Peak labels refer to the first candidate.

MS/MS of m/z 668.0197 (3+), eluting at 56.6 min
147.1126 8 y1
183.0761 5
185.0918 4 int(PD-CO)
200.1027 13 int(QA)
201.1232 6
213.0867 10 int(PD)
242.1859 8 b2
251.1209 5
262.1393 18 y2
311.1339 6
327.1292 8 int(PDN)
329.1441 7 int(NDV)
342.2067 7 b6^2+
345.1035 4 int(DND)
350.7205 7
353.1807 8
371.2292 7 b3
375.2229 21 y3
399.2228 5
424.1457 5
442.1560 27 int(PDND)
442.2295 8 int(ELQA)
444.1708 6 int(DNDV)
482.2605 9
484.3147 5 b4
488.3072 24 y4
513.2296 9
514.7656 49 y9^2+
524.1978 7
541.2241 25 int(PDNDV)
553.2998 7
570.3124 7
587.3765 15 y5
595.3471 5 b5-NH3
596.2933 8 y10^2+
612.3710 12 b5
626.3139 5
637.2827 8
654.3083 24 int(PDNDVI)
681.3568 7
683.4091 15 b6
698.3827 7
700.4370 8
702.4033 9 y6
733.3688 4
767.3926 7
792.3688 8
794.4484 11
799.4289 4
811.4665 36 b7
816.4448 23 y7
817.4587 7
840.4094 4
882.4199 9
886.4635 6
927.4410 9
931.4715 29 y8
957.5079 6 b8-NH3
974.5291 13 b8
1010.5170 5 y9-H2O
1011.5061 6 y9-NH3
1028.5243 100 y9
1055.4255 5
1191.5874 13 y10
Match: LKELQAQYPDNDVILDK (secure)
Modifications: none | Molecular formula: C89H144N22O30 | Precursor mass error: -2.3 ppm | Matched intensity: 75% | Protein: Putative tetratricopeptide repeat domain protein (PBR_1916, D8DZ11) | Position in protein: 249-265 | Protein's organism: Segatella baroniae | Neutral mass: 2001.037 Da | Order taken from the database: L1-K2

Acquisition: Organism: Segatella baroniae B14. Recorded for this sample: strain: B14; material: cells; medium: M2-B. Proteins were digested with trypsin. Instrument: Q Exactive HF, HCD.